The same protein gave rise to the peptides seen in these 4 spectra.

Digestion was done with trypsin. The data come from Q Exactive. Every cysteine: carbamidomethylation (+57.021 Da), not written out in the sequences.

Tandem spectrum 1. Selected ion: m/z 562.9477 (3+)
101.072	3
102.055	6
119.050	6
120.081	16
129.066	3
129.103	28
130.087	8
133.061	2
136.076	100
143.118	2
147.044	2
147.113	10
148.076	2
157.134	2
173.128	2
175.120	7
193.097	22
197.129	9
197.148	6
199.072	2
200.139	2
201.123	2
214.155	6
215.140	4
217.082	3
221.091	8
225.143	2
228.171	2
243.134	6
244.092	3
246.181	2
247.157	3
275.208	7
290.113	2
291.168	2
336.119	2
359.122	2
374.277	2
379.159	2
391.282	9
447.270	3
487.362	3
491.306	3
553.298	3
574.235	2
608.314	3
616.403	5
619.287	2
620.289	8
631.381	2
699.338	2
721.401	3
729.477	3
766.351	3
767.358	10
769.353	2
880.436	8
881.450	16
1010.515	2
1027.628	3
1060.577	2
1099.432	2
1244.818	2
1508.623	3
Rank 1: YGYDQDSELELVKK, almost certain
Peak assignments: y1+ (147.113), y2+ (275.208), y3+ (374.277), y4+ (487.362), y5+ (616.403), y6+ (729.477), y9+ (1060.577), b2+ (221.091), y1-H2O+ (129.103), y1-NH3+ (130.087), a2+ (193.097), int(SE-H2O) (199.072), int(EL-CO) (215.140), int(SE) (217.082), int(VK) (228.171), int(EL) (243.134), int(DQ) (244.092), int(GYD) (336.119), int(DQD) (359.122), immonium Q (101.072), immonium E (102.055), immonium Y (136.076)

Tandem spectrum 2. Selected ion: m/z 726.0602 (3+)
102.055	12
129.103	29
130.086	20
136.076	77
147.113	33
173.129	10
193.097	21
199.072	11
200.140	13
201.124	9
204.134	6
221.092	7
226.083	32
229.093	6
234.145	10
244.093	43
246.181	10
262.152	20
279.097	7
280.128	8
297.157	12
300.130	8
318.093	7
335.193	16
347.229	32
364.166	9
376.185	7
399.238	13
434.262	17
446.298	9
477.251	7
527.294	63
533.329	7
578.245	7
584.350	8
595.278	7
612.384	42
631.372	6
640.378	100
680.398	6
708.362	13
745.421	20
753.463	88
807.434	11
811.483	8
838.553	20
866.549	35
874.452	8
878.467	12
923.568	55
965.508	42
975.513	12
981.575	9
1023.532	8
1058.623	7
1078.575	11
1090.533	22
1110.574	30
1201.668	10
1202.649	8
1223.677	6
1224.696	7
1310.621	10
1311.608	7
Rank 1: RIEQIILGYDTENNAVTVK, almost certain
Peak assignments: y1+ (147.113), y2+ (246.181), y3+ (347.229), y4+ (446.298), y6+ (631.372), y7+ (745.421), y9+ (975.513), y10+ (1090.533), y12+ (1310.621), b3+ (399.238), b4+ (527.294), b5+ (640.378), b6+ (753.463), b7+ (866.549), b8+ (923.568), b10+ (1201.668), y1-H2O+ (129.103), y1-NH3+ (130.086), a5+ (612.384), a7+ (838.553), int(VT-CO) (173.129), int(GY-CO) (193.097), int(VT) (201.124), int(GY) (221.092), int(EN-H2O) (226.083), int(NN) (229.093), int(EN) (244.093), int(YD) (279.097), int(NNA) (300.130), immonium E (102.055), immonium Y (136.076)

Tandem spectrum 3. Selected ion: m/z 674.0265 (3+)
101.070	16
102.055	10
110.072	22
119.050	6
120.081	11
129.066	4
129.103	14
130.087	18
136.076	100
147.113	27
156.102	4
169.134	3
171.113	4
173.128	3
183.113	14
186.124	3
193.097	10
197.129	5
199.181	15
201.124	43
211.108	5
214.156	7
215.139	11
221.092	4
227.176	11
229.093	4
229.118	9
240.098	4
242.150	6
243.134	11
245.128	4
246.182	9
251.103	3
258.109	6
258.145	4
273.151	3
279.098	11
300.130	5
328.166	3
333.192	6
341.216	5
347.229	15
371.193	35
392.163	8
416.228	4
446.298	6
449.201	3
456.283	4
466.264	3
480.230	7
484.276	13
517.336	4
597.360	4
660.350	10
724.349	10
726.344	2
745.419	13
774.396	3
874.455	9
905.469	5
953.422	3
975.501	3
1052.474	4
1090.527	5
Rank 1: IEQIILGYDTENNAVTVK, almost certain
Peak assignments: y1+ (147.113), y2+ (246.182), y3+ (347.229), y4+ (446.298), y5+ (517.336), y7+ (745.419), y8+ (874.455), y9+ (975.501), y10+ (1090.527), b2+ (243.134), b3+ (371.193), b4+ (484.276), b5+ (597.360), y1-H2O+ (129.103), y1-NH3+ (130.087), b4-H2O+ (466.264), a2+ (215.139), a4+ (456.283), int(LG) (171.113), int(VT-CO) (173.128), int(VT-H2O) (183.113), int(GY-CO) (193.097), int(II-CO) (199.181), int(VT) (201.124), int(QI-CO) (214.156), int(GY) (221.092), int(II) (227.176), int(NN) (229.093), int(EQ-H2O) (240.098), int(QI) (242.150), int(YD-CO) (251.103), int(EQ) (258.109), int(YD) (279.098), int(NNA) (300.130), int(LGYD) (449.201), immonium Q (101.070), immonium E (102.055), immonium Y (136.076)

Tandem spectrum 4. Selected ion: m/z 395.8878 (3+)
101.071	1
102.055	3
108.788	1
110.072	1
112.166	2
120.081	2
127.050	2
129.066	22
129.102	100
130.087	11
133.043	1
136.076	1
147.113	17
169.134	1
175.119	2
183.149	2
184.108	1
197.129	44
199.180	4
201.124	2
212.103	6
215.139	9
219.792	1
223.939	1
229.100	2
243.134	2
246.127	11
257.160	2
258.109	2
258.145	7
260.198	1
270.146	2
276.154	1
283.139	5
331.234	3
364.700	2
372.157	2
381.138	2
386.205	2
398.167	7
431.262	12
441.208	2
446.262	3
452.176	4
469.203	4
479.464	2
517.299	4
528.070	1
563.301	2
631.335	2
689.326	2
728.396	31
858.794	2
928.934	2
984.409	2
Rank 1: EISKPNADALK, almost certain
Peak assignments: y1+ (147.113), y2+ (260.198), y3+ (331.234), y4+ (446.262), y5+ (517.299), y6+ (631.335), y7+ (728.396), y7++ (364.700), b2+ (243.134), y1-H2O+ (129.102), y1-NH3+ (130.087), a1+ (102.055), a2+ (215.139), int(ADA) (258.109), int(PNA) (283.139), int(PNAD) (398.167), int(PNADA) (469.203)

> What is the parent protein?
Formate--tetrahydrofolate ligase (fhs, S6A2T9, Treponema pedis).

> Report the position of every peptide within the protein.
RIEQIILGYDTENNAVTVK (177-195), IEQIILGYDTENNAVTVK (178-195), EISKPNADALK (303-313), YGYDQDSELELVKK (340-353).

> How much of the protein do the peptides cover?
9%, that is 44 of 515 residues.